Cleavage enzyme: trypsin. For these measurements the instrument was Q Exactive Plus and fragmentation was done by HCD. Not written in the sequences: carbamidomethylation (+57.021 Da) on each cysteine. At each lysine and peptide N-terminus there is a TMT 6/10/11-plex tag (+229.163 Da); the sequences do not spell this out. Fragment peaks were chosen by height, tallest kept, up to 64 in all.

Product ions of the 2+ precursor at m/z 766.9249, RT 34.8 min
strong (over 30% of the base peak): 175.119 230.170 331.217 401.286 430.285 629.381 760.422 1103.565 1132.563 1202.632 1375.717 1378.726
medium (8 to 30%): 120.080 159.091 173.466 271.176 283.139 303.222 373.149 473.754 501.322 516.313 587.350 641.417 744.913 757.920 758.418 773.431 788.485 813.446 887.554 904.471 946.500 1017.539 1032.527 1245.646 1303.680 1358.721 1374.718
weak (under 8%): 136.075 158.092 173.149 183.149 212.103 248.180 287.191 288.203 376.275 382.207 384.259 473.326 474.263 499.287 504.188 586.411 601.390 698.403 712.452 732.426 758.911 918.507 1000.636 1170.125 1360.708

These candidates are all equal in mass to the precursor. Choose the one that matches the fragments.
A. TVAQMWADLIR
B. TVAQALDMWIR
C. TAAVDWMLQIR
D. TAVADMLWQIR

A, peptide TVAQMWADLIR. b and y ions with a match: 20 for A, 12 for B, 6 for C and 8 for D.

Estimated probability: 99%
Fragment matches:
158.09  y1-NH3
159.09  W immonium
175.12  y1
230.17  whole tag
271.18  y2-NH3
288.20  y2
303.22  a1
331.22  b1
373.15  int. WAD
384.26  y3-NH3
401.29  y3
430.29  b2
473.33  a3
499.29  y4-NH3
501.32  b3
504.19  int. MWAD
516.31  y4
587.35  y5
601.39  a4
629.38  b4
732.43  a5
757.92  parent-H2O++
758.42  parent-NH3++
760.42  b5
773.43  y6
904.47  y7
918.51  a6
946.50  b6
1017.54  b7
1032.53  y8
1103.57  y9
1132.56  b8
1202.63  y10
1245.65  b9
1358.72  b10